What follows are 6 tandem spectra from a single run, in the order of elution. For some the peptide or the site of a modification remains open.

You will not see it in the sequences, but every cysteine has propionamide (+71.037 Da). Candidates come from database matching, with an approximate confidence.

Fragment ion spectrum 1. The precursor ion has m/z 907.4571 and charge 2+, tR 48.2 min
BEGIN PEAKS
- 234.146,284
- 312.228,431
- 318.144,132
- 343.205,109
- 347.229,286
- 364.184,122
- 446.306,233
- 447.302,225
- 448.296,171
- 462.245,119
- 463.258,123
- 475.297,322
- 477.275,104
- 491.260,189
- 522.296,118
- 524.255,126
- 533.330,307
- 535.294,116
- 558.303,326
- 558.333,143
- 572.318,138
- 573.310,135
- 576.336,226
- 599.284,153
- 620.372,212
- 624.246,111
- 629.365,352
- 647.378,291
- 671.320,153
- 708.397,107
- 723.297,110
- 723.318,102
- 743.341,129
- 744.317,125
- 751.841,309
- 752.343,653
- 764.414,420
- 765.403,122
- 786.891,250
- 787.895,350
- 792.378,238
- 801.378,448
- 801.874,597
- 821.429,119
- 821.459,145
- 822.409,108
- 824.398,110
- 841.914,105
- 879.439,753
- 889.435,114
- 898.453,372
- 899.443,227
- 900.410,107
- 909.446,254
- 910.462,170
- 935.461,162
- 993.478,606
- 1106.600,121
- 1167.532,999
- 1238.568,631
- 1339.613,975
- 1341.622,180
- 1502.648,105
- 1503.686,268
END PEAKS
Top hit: IVVYTACNN[Deamidated]GSSSVISK 98%
Marked peaks: 1167.532 is y_11 | 1339.613 is y_13 | 879.439 is y_9 | 1238.568 is y_12 | 993.478 is y_10 | 801.874 is y_15(2+) iso1 | 801.378 is y_15(2+) | 312.228 is b_3 | 764.414 is y_8 | 898.453 is prec-H2O(2+) | 629.365 is b_6-H2O | 475.297 is b_4 | 751.841 is y_14(2+) | 533.330 is y_5 | 647.378 is b_6 | 347.229 is y_3 | 234.146 is y_2 | 792.378 is y_15-H2O(2+) | 446.306 is y_4 | 576.336 is b_5 | 620.372 is y_6 | 935.461 is b_8 | 558.333 is b_5-H2O | 743.341 is y_14-NH3(2+) | 463.258 is int VVYT | 364.184 is int VYT | 821.429 is b_7 | 841.914 is y_16-H2O(2+)

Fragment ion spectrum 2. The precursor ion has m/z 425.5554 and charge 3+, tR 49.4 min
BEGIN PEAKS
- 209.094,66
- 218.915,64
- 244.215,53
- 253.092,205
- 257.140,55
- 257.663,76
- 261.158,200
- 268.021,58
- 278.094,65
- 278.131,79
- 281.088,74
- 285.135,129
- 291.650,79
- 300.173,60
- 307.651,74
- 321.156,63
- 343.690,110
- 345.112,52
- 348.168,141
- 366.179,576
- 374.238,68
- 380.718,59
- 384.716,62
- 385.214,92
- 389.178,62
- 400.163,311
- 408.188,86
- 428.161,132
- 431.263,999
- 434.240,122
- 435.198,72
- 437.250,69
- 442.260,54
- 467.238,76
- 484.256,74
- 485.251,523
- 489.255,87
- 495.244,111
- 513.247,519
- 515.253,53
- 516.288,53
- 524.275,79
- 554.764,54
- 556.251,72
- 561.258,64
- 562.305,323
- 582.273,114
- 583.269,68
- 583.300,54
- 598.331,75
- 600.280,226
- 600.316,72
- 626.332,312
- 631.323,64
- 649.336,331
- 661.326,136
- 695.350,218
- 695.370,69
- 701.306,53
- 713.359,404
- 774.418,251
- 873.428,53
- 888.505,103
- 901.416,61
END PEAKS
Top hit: LDHFLSMGINK 99%
Marked peaks: 431.263 is y_4 | 366.179 is b_3 | 485.251 is a_4 | 513.247 is b_4 | 713.359 is b_6 | 649.336 is y_6 | 562.305 is y_5 | 626.332 is b_5 | 400.163 is int DHF | 695.350 is b_6-H2O | 253.092 is int DH | 261.158 is y_2 | 348.168 is b_3-H2O | 285.135 is int HF | 374.238 is y_3 | 631.323 is y_6-H2O | 257.140 is int HF-CO

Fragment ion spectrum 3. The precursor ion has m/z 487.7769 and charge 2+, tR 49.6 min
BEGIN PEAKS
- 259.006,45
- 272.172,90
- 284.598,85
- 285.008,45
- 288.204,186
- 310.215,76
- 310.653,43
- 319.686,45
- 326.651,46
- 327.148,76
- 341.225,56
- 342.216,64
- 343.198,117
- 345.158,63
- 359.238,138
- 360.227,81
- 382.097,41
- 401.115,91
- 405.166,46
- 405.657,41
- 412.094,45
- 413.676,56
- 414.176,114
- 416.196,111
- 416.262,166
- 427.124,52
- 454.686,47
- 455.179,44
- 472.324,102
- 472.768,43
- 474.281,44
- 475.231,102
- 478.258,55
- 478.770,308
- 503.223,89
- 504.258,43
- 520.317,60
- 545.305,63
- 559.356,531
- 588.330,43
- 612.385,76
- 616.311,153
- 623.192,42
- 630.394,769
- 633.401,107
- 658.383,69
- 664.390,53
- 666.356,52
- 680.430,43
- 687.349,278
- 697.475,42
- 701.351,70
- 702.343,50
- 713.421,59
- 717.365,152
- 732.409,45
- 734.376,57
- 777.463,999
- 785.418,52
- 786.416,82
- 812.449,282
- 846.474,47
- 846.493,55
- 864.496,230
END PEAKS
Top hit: QS[Dehydrated]FASLALR 70%
Marked peaks: 777.463 is y_7 | 630.394 is y_6 | 559.356 is y_5 | 478.770 is prec-H2O(2+) | 687.349 is b_7 | 288.204 is y_2 | 616.311 is b_6 | 359.238 is y_3 | 343.198 is int ASLA | 416.196 is b_4 | 472.324 is y_4 | 475.231 is a_5 | 503.223 is b_5 | 612.385 is y_6-H2O | 327.148 is b_3-H2O | 342.216 is y_3-NH3 | 345.158 is b_3 | 846.474 is y_8

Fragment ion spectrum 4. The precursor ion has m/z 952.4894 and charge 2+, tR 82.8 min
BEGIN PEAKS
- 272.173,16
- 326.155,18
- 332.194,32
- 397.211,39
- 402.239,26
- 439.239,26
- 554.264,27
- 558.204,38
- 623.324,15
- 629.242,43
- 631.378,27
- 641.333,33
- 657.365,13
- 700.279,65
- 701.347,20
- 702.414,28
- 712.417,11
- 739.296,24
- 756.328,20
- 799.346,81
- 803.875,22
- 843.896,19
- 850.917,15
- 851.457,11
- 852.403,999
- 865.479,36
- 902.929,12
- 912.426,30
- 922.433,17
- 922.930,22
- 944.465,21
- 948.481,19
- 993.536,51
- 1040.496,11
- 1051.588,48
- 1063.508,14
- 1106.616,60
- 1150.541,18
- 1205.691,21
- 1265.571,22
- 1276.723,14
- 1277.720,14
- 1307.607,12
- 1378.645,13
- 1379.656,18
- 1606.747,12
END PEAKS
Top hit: IADEYM[Oxidation]IPIENLVNPR picked at isotope +1 65%
Marked peaks: 1051.588 is y_9 | 739.296 is b_6 | 272.173 is y_2 | 850.917 is y_14-H2O(2+) | 712.417 is y_6

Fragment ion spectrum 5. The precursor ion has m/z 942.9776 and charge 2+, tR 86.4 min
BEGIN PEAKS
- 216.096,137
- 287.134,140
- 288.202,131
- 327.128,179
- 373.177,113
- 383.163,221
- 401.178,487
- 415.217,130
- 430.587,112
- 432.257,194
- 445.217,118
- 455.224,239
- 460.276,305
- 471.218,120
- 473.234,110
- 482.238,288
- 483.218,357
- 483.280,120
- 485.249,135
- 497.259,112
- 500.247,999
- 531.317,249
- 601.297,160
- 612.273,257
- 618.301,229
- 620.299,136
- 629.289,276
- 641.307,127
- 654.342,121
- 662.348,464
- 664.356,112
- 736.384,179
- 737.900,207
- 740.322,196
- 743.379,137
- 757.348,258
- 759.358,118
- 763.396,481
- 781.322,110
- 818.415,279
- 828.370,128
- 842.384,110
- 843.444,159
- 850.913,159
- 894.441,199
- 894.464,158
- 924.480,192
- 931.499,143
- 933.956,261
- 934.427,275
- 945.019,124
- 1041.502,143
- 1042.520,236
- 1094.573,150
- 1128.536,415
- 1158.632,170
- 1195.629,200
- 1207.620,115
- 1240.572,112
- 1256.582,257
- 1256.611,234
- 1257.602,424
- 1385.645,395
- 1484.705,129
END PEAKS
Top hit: AEVN[Deamidated]AGFTAVYESIGSLR 35%; alternatively AEVNAGFTAVYESIGSLR picked at isotope +1 15%; alternatively VYDISRWAQRHPGGSR 10%
Marked peaks (best match): 933.956 is prec-H2O(2+) | 1195.629 is y_11 | 432.257 is y_4 | 924.480 is y_8 | 1094.573 is y_10 | 288.202 is y_2

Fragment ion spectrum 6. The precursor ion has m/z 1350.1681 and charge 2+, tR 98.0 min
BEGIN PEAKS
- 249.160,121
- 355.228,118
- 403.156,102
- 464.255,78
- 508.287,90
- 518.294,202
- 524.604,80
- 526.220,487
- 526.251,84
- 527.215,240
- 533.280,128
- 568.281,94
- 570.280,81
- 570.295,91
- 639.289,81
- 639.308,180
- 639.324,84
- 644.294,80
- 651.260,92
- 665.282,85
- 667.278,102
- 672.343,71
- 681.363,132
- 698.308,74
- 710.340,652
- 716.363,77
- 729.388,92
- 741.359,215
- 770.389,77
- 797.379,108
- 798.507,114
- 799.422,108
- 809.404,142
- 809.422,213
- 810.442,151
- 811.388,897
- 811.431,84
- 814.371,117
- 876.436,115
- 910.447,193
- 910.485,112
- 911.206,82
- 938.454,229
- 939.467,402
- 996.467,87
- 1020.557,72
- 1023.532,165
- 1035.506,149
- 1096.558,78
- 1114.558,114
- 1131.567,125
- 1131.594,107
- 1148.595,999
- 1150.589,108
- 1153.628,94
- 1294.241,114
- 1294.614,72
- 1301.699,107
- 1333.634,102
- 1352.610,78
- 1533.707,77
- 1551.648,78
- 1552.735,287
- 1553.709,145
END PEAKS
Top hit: no reliable match

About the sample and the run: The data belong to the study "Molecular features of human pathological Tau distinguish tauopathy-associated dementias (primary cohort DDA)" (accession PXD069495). The sample comes from Homo sapiens. Recorded for this sample: material: cerebral cortex; clinical group: chronic traumatic encephalopathy; extract: sarkosyl-insoluble fraction. The sample was digested using trypsin. Spectra from timsTOF Pro.